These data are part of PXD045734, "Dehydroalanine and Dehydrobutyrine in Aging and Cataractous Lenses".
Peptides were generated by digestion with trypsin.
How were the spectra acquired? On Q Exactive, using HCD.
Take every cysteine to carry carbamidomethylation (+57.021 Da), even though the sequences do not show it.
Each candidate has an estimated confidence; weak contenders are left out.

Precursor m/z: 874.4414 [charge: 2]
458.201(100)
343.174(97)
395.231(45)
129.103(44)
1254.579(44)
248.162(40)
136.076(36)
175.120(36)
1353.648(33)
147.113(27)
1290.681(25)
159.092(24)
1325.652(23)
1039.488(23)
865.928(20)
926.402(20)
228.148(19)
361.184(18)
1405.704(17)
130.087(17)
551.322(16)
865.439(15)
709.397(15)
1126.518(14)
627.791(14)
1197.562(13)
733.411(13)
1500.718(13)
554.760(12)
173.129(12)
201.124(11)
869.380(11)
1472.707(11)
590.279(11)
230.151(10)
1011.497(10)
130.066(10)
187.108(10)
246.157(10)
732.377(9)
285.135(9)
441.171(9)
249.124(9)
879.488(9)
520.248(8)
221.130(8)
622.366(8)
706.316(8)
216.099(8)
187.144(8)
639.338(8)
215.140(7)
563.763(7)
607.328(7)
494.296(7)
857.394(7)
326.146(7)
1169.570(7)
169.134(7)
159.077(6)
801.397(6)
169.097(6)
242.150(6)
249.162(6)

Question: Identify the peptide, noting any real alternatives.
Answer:
  RAN(+0.98)N(+0.98)TFYGLSAGVFTK	98%

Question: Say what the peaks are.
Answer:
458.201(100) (b4)
343.174(97) (b3)
395.231(45) (y3)
129.103(44) (y1-H2O)
1254.579(44) (b12)
248.162(40) (y2)
136.076(36) (imm. Y)
175.120(36) (?)
1353.648(33) (b13)
147.113(27) (y1)
1290.681(25) (y12)
159.092(24) (?)
1325.652(23) (a13)
1039.488(23) (b9)
865.928(20) (prec-NH3(2+))
926.402(20) (b8)
228.148(19) (b2)
361.184(18) (?)
1405.704(17) (y13)
130.087(17) (y1-NH3)
551.322(16) (y5)
865.439(15) (prec-H2O(2+))
709.397(15) (y7)
1126.518(14) (b10)
627.791(14) (b12(2+))
1197.562(13) (b11)
733.411(13) (?)
1500.718(13) (b14)
554.760(12) (b10-H2O(2+))
173.129(12) (int(LS-CO))
201.124(11) (int(LS))
869.380(11) (b7)
1472.707(11) (?)
590.279(11) (b11-H2O(2+))
230.151(10) (y2-H2O)
1011.497(10) (a9)
130.066(10) (?)
187.108(10) (?)
246.157(10) (?)
732.377(9) (?)
285.135(9) (?)
441.171(9) (b4-NH3)
249.124(9) (int(TF))
879.488(9) (y9)
520.248(8) (b9(2+))
221.130(8) (int(TF-CO))
622.366(8) (?)
706.316(8) (b6)
216.099(8) (int(SAG))
187.144(8) (?)
639.338(8) (?)
215.140(7) (?)
563.763(7) (b10(2+))
607.328(7) (?)
494.296(7) (y4)
857.394(7) (?)
326.146(7) (b3-NH3)
1169.570(7) (a11)
169.134(7) (?)
159.077(6) (int(SA))
801.397(6) (?)
169.097(6) (?)
242.150(6) (?)
249.162(6) (?)

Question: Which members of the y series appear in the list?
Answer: y1, y2, y3, y4, y5, y7, y9, y12 and y13.

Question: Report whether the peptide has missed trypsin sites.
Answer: 1 missed: after R1.

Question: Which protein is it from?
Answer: Aldehyde dehydrogenase 1A1 (ALDH1A1, P00352), residues 420 to 435.

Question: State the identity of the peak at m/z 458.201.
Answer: m/z 458.201 is assigned as b4, that is, the first 4 residues (RANN), charge 1+.